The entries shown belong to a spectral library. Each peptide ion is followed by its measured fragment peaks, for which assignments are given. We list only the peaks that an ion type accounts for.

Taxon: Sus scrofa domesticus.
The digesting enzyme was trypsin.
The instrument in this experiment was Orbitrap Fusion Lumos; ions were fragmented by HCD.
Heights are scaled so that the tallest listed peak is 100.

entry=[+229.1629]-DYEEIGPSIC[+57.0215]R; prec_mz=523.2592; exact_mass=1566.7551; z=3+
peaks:
Masse 136.076 Int. 3 imm(Y)
Masse 155.081 Int. 4 internal GP
Masse 157.097 Int. 3 internal PS-CO
Masse 158.092 Int. 6 y(1)-NH3
Masse 167.081 Int. 3 internal PS-H2O
Masse 175.119 Int. 22 y(1)
Masse 185.092 Int. 6 internal PS
Masse 224.103 Int. 4 internal GPS-H2O
Masse 230.170 Int. 27 whole tag
Masse 242.113 Int. 7 internal GPS
Masse 316.663 Int. 12 y(5)++
Masse 318.123 Int. 20 y(2)-NH3
Masse 335.149 Int. 13 y(2)
Masse 345.197 Int. 28 b(1)
Masse 431.207 Int. 3 y(3)-NH3
Masse 448.234 Int. 15 y(3)
Masse 480.266 Int. 15 a(2)
Masse 508.261 Int. 34 b(2)
Masse 517.255 Int. 3 p-H2O+++
Masse 535.266 Int. 58 y(4)
Masse 609.308 Int. 27 a(3)
Masse 614.308 Int. 4 y(5)-H2O
Masse 615.292 Int. 5 y(5)-NH3
Masse 632.318 Int. 48 y(5)
Masse 637.303 Int. 84 b(3)
Masse 671.329 Int. 3 y(6)-H2O
Masse 672.313 Int. 7 y(6)-NH3
Masse 689.339 Int. 57 y(6)
Masse 738.351 Int. 45 a(4)
Masse 748.335 Int. 4 b(4)-H2O
Masse 766.345 Int. 100 b(4)
Masse 802.422 Int. 8 y(7)
Masse 851.434 Int. 4 a(5)
Masse 879.429 Int. 5 b(5)
Masse 936.451 Int. 3 b(6)
Confidence: 0.99

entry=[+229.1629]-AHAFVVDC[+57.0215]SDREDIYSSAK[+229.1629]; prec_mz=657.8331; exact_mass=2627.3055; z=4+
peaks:
Masse 110.071 Int. 7 imm(H)
Masse 120.081 Int. 42 imm(F)
Masse 136.076 Int. 48 imm(Y)
Masse 219.637 Int. 49 b(2)++
Masse 230.170 Int. 58 whole tag
Masse 255.155 Int. 46 b(3)++
Masse 273.212 Int. 13 a(1)
Masse 276.065 Int. 4 internal DC[+57.0215]
Masse 301.207 Int. 36 b(1)
Masse 328.689 Int. 30 b(4)++
Masse 376.276 Int. 55 y(1)
Masse 378.224 Int. 6 b(5)++
Masse 401.178 Int. 11 internal DRE
Masse 410.271 Int. 16 a(2)
Masse 438.266 Int. 98 b(2)
Masse 447.313 Int. 41 y(2)
Masse 481.309 Int. 16 a(3)
Masse 509.303 Int. 100 b(3)
Masse 534.345 Int. 41 y(3)
Masse 603.366 Int. 4 y(4)-H2O
Masse 621.377 Int. 46 y(4)
Masse 649.350 Int. 5 y(9)++
Masse 727.445 Int. 5 a(5)
Masse 755.440 Int. 14 b(5)
Masse 784.440 Int. 11 y(5)
Masse 830.401 Int. 12 y(12)++
Masse 830.904 Int. 18 y(12)++ isotope
Masse 854.510 Int. 4 b(6)
Masse 866.401 Int. 38 b(13)++
Masse 866.902 Int. 77 b(13)++ isotope
Masse 887.909 Int. 5 y(13)++
Masse 888.410 Int. 10 y(13)++ isotope
Masse 897.524 Int. 6 y(6)
Masse 969.535 Int. 8 b(7)
Confidence: 0.99

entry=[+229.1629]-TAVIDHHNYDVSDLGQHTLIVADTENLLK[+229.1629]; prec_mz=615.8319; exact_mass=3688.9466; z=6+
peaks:
Masse 110.071 Int. 19 imm(H)
Masse 136.076 Int. 4 imm(Y)
Masse 221.103 Int. 4 internal HT-H2O
Masse 230.170 Int. 16 whole tag
Masse 231.097 Int. 5 internal TE
Masse 239.113 Int. 4 internal HT
Masse 252.109 Int. 4 internal HN
Masse 275.125 Int. 4 internal HH
Masse 376.276 Int. 91 y(1)
Masse 402.255 Int. 9 b(2)
Masse 433.750 Int. 6 b(6)++
Masse 465.900 Int. 12 b(10)+++
Masse 489.360 Int. 100 y(2)
Masse 501.323 Int. 12 b(3)
Masse 502.280 Int. 15 b(7)++
Masse 550.296 Int. 4 b(8)-H2O++
Masse 559.301 Int. 22 b(8)++
Masse 566.275 Int. 4 b(13)+++
Masse 602.444 Int. 11 y(3)
Masse 640.833 Int. 9 b(9)++
Masse 689.340 Int. 6 b(10)-H2O++
Masse 698.346 Int. 34 b(10)++
Masse 711.349 Int. 13 b(17)+++
Masse 716.486 Int. 10 y(4)
Masse 729.434 Int. 51 b(5)
Masse 745.032 Int. 28 b(18)+++
Masse 747.880 Int. 13 b(11)++
Masse 782.392 Int. 4 b(12)-H2O++
Masse 782.727 Int. 17 b(19)+++
Masse 820.421 Int. 11 b(20)+++
Masse 838.498 Int. 6 a(6)
Masse 839.904 Int. 5 b(13)-H2O++
Masse 848.909 Int. 30 b(13)++
Masse 866.493 Int. 27 b(6)
Masse 905.451 Int. 6 b(14)++
Masse 933.962 Int. 7 b(15)++
Masse 989.485 Int. 4 b(16)-NH3++
Masse 997.991 Int. 21 b(16)++
Confidence: 0.99

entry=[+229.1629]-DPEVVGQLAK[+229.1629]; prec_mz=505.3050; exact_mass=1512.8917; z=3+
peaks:
Masse 157.097 Int. 2 internal VG
Masse 186.087 Int. 8 internal GQ
Masse 227.102 Int. 2 internal PE
Masse 230.170 Int. 49 whole tag
Masse 285.155 Int. 2 internal VGQ
Masse 345.197 Int. 32 b(1)
Masse 376.276 Int. 62 y(1)
Masse 430.286 Int. 2 y(2)-NH3
Masse 442.250 Int. 6 b(2)
Masse 447.313 Int. 78 y(2)
Masse 543.297 Int. 17 a(3)
Masse 560.397 Int. 30 y(3)
Masse 571.292 Int. 100 b(3)
Masse 642.365 Int. 28 a(4)
Masse 652.350 Int. 3 b(4)-H2O
Masse 670.360 Int. 86 b(4)
Masse 671.429 Int. 3 y(4)-NH3
Masse 688.455 Int. 4 y(4)
Masse 728.450 Int. 5 y(5)-NH3
Masse 741.434 Int. 4 a(5)
Masse 745.476 Int. 11 y(5)
Masse 769.428 Int. 13 b(5)
Masse 826.450 Int. 11 b(6)
Masse 926.512 Int. 3 a(7)
Masse 954.508 Int. 6 b(7)
Confidence: 0.99